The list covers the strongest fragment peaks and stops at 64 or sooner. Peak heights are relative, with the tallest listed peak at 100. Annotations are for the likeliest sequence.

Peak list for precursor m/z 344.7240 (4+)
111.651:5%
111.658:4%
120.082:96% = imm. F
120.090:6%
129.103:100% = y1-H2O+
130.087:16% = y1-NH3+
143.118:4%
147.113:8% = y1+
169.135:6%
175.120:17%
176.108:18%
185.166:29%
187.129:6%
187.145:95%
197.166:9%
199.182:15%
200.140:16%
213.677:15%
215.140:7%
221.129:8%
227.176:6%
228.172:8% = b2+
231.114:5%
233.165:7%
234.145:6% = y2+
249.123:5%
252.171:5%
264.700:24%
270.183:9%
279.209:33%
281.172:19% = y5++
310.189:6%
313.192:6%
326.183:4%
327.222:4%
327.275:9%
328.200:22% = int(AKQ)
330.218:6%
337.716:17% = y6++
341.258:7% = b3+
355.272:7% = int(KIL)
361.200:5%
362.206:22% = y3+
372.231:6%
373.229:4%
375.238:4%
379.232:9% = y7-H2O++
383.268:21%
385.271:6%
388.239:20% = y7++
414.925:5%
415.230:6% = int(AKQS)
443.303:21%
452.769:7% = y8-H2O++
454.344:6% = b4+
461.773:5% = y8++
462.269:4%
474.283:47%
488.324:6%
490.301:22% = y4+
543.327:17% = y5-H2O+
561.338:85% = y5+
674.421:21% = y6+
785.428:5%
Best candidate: VKILFTLAKQSK
Confidence in the match: firm
Also possible: nothing close
Modified residues: none | Molecular formula: C65H114N16O16 | Share of listed intensity explained: 50% | Bonds covered: 10 of 11 | Protein match: Intraflagellar transport protein 122 homolog (IFT122, Q9HBG6) | Location: 996-1007 | Organism: Homo sapiens | Measured neutral mass: 1374.867 Da

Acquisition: This one is from Homo sapiens. The peptides come from proteins digested with trypsin. Fragmentation | HCD.